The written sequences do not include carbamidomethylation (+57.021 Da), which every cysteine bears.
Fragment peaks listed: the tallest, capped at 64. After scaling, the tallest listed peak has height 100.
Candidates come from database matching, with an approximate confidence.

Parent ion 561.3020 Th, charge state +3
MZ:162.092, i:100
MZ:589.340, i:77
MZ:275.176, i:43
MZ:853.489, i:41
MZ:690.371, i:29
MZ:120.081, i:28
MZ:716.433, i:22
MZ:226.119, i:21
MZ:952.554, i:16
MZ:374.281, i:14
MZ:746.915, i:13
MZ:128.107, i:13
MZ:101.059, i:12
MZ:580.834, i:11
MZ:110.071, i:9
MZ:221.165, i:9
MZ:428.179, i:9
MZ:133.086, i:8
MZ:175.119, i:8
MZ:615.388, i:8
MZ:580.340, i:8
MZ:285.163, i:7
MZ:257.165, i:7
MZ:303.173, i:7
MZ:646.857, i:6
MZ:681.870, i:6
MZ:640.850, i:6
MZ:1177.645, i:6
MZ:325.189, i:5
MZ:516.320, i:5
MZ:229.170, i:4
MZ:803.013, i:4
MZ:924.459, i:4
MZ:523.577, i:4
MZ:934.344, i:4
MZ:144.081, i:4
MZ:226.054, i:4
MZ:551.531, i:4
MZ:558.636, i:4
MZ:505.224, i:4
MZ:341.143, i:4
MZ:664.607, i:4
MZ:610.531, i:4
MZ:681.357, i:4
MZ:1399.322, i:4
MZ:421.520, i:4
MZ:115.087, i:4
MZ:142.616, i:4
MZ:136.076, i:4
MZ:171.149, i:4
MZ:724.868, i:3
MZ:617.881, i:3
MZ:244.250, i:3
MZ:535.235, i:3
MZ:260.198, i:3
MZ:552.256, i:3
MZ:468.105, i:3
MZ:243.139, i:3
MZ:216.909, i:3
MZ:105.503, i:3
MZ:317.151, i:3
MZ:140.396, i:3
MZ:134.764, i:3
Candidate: (ac)-FLSDPQVHTVLVER 0.99
Modified residues: acetylation on the N-terminus; Theoretical neutral mass: 1680.8835 Da; Precursor mass error: +0.4 ppm; Share of listed intensity explained: 72%; Bond coverage: 10 of 13; Organism: Homo sapiens; Neutral mass: 1680.884 Da
What each peak is:
ion	m/z
imm(H)	110.071
imm(F)	120.081
a1	162.092
y1	175.119
int. PQ	226.119
a2	275.176
b2-H2O	285.163
b2	303.173
int. PQV	325.189
int. SDPQ	428.179
b4	505.224
y4	516.320
y10-H2O 2+	580.340
y10-NH3 2+	580.834
y10 2+	589.340
y5	615.388
y11 2+	646.857
b12-NH3 2+	681.357
y12 2+	690.371
y6	716.433
y13 2+	746.915
y7	853.489
y8	952.554
y10	1177.645

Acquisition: The biological material was derived from Homo sapiens. Proteolysis was carried out with trypsin. Fragmentation: HCD.